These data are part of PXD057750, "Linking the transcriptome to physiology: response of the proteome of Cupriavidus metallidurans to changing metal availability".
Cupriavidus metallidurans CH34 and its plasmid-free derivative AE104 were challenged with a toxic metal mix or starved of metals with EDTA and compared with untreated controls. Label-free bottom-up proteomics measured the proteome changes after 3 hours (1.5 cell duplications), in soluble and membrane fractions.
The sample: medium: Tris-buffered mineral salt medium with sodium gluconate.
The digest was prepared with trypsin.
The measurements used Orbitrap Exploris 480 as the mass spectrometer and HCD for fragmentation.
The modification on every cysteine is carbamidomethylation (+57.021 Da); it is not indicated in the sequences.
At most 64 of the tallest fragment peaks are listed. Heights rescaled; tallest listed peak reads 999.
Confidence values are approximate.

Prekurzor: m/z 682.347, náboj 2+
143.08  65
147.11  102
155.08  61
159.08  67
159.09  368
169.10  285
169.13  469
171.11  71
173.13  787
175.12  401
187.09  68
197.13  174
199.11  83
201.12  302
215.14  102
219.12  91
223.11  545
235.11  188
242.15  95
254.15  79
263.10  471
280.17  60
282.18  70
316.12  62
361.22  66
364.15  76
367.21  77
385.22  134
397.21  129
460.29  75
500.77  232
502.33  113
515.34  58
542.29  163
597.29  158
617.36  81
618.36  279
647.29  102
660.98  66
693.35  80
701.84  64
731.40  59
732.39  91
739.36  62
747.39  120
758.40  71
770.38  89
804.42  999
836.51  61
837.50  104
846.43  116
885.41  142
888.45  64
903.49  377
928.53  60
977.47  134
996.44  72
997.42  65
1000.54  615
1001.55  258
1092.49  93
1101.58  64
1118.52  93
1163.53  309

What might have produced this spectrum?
{"FDTPVGESAVSVR": "99%"}

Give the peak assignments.
y1+ 175.12, a2+ 235.11, int. PVG 254.15, b2+ 263.10, y3+ 361.22, b3+ 364.15, y4+ 460.29, y10++ 500.77, y11-H2O++ 542.29, y6+ 618.36, y7+ 747.39, y8+ 804.42, y9+ 903.49, y10+ 1000.54, y11+ 1101.58

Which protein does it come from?
Transcriptional regulator, LysR-family (Rmet_0743, Q1LQE7), residues 201 to 213.

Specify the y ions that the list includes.
y1, y3, y4, y6, y7, y8, y9, y10 and y11.

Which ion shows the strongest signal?
The ion observed at m/z 804.42 is y8+. It represents the last 8 residues (GESAVSVR), charge 1+.

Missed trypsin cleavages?
No, none.